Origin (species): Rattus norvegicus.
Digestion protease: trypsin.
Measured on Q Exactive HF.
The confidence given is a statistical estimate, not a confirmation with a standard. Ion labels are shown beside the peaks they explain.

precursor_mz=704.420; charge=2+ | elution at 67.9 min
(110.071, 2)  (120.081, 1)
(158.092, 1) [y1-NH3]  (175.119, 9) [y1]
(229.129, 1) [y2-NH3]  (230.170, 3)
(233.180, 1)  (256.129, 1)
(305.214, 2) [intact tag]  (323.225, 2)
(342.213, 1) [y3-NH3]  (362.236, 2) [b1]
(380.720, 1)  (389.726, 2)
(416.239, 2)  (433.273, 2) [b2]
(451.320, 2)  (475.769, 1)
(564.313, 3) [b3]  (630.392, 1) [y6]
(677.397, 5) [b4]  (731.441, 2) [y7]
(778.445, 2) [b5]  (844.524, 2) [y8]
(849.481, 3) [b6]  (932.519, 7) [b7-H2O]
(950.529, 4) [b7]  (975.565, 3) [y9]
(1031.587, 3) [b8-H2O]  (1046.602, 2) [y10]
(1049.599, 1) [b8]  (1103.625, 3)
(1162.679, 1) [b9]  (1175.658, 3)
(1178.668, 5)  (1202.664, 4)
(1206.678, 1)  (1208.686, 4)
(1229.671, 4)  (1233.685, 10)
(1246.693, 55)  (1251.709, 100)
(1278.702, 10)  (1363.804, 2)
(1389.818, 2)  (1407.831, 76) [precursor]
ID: (+304.21)-GAMLTATVLAR [confident]
PTMs: a TMTpro tag on the N-terminus; Share of listed intensity explained: 38%; Bond coverage: 10 of 10; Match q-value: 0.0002; Protein's organism: Rattus norvegicus; Neutral mass: 1406.825 Da